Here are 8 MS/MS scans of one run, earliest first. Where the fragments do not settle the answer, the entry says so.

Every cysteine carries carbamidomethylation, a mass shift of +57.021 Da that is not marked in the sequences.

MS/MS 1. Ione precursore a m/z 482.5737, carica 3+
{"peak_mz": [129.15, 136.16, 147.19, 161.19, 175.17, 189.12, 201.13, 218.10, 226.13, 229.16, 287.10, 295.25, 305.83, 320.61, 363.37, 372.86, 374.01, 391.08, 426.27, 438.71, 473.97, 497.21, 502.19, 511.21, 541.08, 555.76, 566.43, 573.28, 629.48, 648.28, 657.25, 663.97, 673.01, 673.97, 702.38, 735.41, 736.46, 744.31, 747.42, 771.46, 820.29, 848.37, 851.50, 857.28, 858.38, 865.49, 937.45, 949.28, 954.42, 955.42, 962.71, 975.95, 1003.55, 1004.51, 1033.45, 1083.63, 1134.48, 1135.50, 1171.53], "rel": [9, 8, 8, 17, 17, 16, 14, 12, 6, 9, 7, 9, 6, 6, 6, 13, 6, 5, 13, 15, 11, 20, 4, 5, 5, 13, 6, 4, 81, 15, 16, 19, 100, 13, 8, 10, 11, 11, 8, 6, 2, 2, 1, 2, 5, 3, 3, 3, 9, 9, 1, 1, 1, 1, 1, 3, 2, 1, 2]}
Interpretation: TSFRPISCANHR
P(correct): 99%
Modified residues: only the fixed ones
Monoisotopic mass: 1444.6994 Da
Mass error: -0.1 ppm
Matched intensity: 58%
Organism: Danio rerio
Measured neutral mass: 1444.699 Da
Ion assignments:
175.17,y1
189.12,b2
295.25,b5++
372.86,y6++
426.27,y3
497.21,y4
511.21,b9++
555.76,y9++
629.48,y10++
657.25,y5
663.97,y11-H2O++
673.01,y11++
702.38,b6
744.31,y6
771.46,b7-H2O
937.45,y8-NH3
954.42,y8
1134.48,b10

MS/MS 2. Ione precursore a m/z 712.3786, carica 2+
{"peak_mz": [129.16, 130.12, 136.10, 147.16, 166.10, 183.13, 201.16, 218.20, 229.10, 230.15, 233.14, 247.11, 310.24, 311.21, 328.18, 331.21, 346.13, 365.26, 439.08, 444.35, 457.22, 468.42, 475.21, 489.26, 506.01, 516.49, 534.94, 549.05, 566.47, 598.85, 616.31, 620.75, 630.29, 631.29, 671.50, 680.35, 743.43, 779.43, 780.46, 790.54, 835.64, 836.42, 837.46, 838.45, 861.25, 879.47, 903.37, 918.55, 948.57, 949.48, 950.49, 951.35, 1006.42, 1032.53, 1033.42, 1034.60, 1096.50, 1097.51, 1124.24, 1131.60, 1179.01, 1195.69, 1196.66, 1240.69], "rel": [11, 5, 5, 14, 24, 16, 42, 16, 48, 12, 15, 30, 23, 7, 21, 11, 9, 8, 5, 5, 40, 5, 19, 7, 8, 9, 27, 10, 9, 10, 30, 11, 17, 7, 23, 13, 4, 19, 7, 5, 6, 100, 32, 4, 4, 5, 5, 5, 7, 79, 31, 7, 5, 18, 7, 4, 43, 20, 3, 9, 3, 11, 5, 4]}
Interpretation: EVVM[+15.9949]LGYGS[+27.9949]LIAK
P(correct): 85%
Modified residues: oxidation on M4 and formylation on S9
Monoisotopic mass: 1422.7429 Da
Mass error: -0.1 ppm
Matched intensity: 62%
Measured neutral mass: 1422.743 Da
Ion assignments:
129.16,y1-H2O
136.10,Y immonium
147.16,y1
201.16,a2
218.20,y2
229.10,b2
310.24,b3-H2O
328.18,b3
331.21,y3
444.35,y4
457.22,b4-H2O
475.21,b4
549.05,y10++
616.31,y6
779.43,y7
836.42,y8
837.46,y8 isotope
949.48,y9
950.49,y9 isotope
1096.50,y10
1097.51,y10 isotope
1195.69,y11
1196.66,y11 isotope

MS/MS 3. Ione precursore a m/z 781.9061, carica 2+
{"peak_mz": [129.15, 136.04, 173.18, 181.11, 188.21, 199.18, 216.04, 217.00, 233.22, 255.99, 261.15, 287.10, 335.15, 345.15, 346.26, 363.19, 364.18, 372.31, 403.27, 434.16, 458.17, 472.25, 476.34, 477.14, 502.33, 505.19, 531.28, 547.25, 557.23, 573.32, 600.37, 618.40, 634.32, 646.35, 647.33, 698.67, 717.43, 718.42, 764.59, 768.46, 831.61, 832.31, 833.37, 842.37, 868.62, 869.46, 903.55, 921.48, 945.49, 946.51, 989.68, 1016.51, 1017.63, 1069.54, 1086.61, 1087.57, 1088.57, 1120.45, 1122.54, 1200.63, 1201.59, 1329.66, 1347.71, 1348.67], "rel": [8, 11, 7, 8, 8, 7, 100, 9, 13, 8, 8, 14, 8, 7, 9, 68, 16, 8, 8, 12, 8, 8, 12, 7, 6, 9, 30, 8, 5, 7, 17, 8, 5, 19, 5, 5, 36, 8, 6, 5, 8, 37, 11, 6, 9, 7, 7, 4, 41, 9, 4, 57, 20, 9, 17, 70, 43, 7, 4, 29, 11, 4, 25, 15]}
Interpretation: SQFIAALDAN[+0.9840]GLDVK
P(correct): 99%
Modified residues: deamidation on N10
Monoisotopic mass: 1561.7988 Da
Mass error: -0.7 ppm
Matched intensity: 76%
Organism: Danio rerio
Measured neutral mass: 1561.798 Da
Ion assignments:
129.15,y1-H2O
188.21,a2
199.18,b2-NH3
216.04,b2
335.15,a3
345.15,b3-H2O
346.26,b3-NH3
363.19,b3
364.18,b3 isotope
458.17,b4-H2O
476.34,b4
531.28,y5
547.25,b5
600.37,b6-H2O
618.40,b6
646.35,y6
647.33,y6 isotope
717.43,y7
718.42,y7 isotope
832.31,y8
833.37,y8 isotope
945.49,y9
946.51,y9 isotope
1016.51,y10
1017.63,y10 isotope
1069.54,y11-H2O
1087.57,y11
1088.57,y11 isotope
1200.63,y12
1201.59,y12 isotope
1329.66,y13-H2O
1347.71,y13
1348.67,y13 isotope

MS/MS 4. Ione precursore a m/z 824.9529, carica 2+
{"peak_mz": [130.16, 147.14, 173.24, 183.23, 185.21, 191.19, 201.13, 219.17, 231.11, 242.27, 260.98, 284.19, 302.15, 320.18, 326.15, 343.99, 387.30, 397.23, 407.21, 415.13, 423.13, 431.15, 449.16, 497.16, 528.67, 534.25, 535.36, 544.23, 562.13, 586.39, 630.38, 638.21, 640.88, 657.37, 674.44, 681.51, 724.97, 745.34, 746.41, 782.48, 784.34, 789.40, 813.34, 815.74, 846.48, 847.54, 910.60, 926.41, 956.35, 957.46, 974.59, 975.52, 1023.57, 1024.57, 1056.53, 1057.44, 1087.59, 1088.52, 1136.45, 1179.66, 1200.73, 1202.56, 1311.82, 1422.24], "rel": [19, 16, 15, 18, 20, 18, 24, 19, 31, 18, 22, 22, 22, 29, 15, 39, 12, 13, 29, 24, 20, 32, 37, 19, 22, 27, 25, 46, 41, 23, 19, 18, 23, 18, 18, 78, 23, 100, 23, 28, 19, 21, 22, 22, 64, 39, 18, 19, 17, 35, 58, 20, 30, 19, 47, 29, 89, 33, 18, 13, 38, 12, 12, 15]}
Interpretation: FATEILQTPIQLM[+15.9949]K
P(correct): 50%
Next best: FATEILQTPLQLM[+15.9949]K (50%)
I/L variants: identical fragment masses.
Measured neutral mass: 1647.891 Da
Ion assignments (top candidate):
130.16,y1-NH3
147.14,y1
191.19,a2
201.13,b2-H2O
219.17,b2
302.15,b3-H2O
320.18,b3
407.21,y3
431.15,b4-H2O
449.16,b4
534.25,a5
544.23,b5-H2O or y9++
562.13,b5
630.38,y5-H2O
657.37,b6-H2O
745.34,y6
746.41,y6 isotope
846.48,y7
847.54,y7 isotope
957.46,y8-NH3
974.59,y8
975.52,y8 isotope
1087.59,y9
1088.52,y9 isotope
1200.73,y10

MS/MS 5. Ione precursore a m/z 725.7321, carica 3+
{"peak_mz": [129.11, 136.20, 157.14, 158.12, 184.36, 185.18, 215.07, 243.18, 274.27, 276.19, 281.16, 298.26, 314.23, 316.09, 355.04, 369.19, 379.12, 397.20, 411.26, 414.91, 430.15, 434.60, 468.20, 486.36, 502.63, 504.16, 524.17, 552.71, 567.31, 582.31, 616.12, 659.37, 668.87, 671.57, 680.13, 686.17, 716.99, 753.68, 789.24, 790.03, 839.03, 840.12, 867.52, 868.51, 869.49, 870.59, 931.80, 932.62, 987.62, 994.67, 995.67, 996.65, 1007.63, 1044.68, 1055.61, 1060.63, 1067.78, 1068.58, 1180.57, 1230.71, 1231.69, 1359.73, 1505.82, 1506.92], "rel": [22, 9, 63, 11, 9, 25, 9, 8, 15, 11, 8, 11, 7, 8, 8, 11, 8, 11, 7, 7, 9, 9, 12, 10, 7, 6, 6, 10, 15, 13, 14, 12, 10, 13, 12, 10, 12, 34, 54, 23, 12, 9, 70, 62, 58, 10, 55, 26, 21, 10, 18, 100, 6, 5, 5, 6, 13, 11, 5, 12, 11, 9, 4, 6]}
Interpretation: ALQEGVAFQ[+0.9840]YAKPLLAAEVR
P(correct): 90%
Modified residues: deamidation on Q9
Monoisotopic mass: 2174.1736 Da
Mass error: +0.4 ppm
Matched intensity: 54%
Measured neutral mass: 2174.174 Da
Ion assignments:
136.20,Y immonium
157.14,a2 or y1-H2O
185.18,b2
274.27,y2
411.26,y11+++
616.12,y11++
671.57,y12-H2O++
753.68,y13++
789.24,y14++
839.03,y15++
867.52,y16++
868.51,y8
931.80,y17++
996.65,y9
1067.78,y10
1068.58,y10 isotope
1230.71,y11
1231.69,y11 isotope
1359.73,y12
1506.92,y13

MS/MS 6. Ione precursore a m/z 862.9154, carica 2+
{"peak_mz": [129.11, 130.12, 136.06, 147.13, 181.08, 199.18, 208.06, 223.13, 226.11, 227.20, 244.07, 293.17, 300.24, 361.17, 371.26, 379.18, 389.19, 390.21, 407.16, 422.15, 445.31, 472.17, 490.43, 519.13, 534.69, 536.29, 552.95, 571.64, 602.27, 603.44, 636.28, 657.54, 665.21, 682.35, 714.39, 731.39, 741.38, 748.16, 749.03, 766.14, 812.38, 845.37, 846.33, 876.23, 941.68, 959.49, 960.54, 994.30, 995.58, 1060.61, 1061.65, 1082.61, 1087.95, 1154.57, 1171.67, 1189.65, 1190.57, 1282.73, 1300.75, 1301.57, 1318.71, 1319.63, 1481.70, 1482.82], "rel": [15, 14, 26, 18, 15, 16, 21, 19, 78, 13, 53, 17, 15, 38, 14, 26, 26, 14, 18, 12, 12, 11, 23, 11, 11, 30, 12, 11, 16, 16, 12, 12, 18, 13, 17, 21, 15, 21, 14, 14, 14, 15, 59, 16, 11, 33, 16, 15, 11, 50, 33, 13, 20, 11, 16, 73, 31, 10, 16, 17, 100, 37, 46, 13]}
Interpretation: [+42.0106]-NSYEETLDQLETLK
P(correct): 65%
Measured neutral mass: 1723.816 Da
Ion assignments:
129.11,y1-H2O or a1
136.06,Y immonium
147.13,y1
226.11,b2-H2O
244.07,b2
361.17,y3
379.18,a3
389.19,b3-H2O
407.16,b3
519.13,b4-NH3
536.29,b4
665.21,b5
714.39,y6-NH3
731.39,y6
741.38,y12++
766.14,b6
846.33,y7
959.49,y8
960.54,y8 isotope
994.30,b8
1060.61,y9
1061.65,y9 isotope
1189.65,y10
1190.57,y10 isotope
1318.71,y11
1319.63,y11 isotope
1481.70,y12
1482.82,y12 isotope

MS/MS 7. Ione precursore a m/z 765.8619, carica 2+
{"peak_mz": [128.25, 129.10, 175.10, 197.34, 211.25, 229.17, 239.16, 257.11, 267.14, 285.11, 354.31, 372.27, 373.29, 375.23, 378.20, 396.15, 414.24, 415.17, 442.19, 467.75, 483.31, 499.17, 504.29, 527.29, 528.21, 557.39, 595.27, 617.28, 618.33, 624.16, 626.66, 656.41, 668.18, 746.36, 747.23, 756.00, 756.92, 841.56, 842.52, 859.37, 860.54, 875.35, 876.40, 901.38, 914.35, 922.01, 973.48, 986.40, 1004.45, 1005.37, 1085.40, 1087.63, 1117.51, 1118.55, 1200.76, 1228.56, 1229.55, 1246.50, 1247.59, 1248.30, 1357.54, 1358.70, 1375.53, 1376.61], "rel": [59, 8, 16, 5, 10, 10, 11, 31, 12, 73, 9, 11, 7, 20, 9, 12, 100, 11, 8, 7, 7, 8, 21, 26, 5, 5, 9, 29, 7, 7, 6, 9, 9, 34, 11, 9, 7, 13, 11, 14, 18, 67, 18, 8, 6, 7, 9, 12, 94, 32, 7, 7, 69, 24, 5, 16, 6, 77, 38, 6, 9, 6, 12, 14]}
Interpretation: [+42.0106]-IEELEEELEAER
P(correct): 40%
Next best: [+42.0106]-IEELEEEIEAER (40%)
I/L variants: identical fragment masses.
Measured neutral mass: 1529.709 Da
Ion assignments (top candidate):
128.25,a1
175.10,y1
257.11,a2
267.14,b2-H2O
285.11,b2
375.23,y3
396.15,b3-H2O
414.24,b3
415.17,b3 isotope
499.17,a4
504.29,y4
527.29,b4
528.21,b4 isotope
617.28,y5
618.33,y5 isotope
656.41,b5
746.36,y6
747.23,y6 isotope
875.35,y7
876.40,y7 isotope
914.35,b7
986.40,y8-H2O
1004.45,y8
1005.37,y8 isotope
1117.51,y9
1118.55,y9 isotope
1228.56,y10-H2O
1246.50,y10
1247.59,y10 isotope
1357.54,y11-H2O
1358.70,y11-H2O isotope
1375.53,y11

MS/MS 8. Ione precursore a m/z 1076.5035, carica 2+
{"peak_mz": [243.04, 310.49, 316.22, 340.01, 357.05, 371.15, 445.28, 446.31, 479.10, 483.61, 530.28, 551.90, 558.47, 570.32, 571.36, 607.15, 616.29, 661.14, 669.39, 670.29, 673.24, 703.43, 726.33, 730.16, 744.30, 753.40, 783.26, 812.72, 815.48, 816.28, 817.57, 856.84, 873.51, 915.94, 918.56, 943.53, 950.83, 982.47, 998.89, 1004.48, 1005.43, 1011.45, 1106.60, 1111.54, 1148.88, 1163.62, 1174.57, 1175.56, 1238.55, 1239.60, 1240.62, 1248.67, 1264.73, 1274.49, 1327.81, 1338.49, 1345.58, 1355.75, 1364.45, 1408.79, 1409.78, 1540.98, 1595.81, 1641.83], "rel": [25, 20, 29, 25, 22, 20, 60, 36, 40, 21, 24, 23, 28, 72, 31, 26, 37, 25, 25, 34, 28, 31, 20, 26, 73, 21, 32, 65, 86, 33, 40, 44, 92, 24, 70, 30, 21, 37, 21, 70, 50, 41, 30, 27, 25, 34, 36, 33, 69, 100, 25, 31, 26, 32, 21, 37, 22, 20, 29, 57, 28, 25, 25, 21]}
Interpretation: [+42.0106]-SSVEIDAAVYAMGM[+15.9949]VPNPSR
P(correct): 85%
Modified residues: acetylation on the N-terminus and oxidation on M14
Monoisotopic mass: 2150.9976 Da
Mass error: -2.4 ppm
Matched intensity: 36%
Organism: Danio rerio
Measured neutral mass: 2150.992 Da
Ion assignments:
316.22,b3
445.28,b4
530.28,a5
558.47,b5
570.32,y5
571.36,y5 isotope
669.39,y6
673.24,b6
726.33,b7-H2O
744.30,b7
815.48,b8
873.51,y8
1004.48,y9
1005.43,y9 isotope
1238.55,y11
1408.79,y13
1409.78,y13 isotope

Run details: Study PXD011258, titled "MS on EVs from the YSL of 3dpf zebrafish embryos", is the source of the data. The sample was taken from Danio rerio. The sample: material: extracellular vesicles. Protease for the digest: trypsin. The peptide ions were fragmented by HCD; the mass spectrometer was LTQ Orbitrap. Low-resolution MS/MS; allow 0.5 m/z on fragment masses.